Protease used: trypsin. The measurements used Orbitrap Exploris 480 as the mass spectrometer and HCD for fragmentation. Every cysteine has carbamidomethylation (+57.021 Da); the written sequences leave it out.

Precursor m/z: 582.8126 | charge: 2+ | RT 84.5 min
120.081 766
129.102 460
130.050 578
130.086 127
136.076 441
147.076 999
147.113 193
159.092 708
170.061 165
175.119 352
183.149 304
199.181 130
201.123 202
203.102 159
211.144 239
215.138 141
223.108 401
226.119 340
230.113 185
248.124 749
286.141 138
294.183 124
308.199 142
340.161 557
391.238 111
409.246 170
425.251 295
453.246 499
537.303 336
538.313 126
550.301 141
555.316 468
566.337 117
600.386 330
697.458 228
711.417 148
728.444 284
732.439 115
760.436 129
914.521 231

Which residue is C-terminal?
Arginine (R)

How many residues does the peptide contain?
Number of residues: 9.

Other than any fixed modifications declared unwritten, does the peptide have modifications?
No reportable modification.

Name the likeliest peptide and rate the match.
SYWQALLQR
Match probability: 0.99

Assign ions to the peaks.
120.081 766 none
129.102 460 none
130.050 578 none
130.086 127 none
136.076 441 Imm-Y
147.076 999 none
147.113 193 none
159.092 708 Imm-W
170.061 165 none
175.119 352 y1
183.149 304 none
199.181 130 none
201.123 202 none
203.102 159 none
211.144 239 none
215.138 141 none
223.108 401 a2
226.119 340 none
230.113 185 none
248.124 749 none
286.141 138 none
294.183 124 none
308.199 142 none
340.161 557 none
391.238 111 none
409.246 170 none
425.251 295 none
453.246 499 none
537.303 336 none
538.313 126 none
550.301 141 none
555.316 468 none
566.337 117 none
600.386 330 y5
697.458 228 none
711.417 148 y6-NH3
728.444 284 y6
732.439 115 none
760.436 129 none
914.521 231 y7

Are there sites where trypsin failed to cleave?
Missed cleavages: none.

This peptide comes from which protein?
FAD-dependent oxidoreductase 2 FAD-binding domain-containing protein (SEPCBS57363_004439, A0ABP0DTV1, Sporothrix epigloea), residues 375 to 383.

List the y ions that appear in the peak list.
y1, y5, y6 and y7.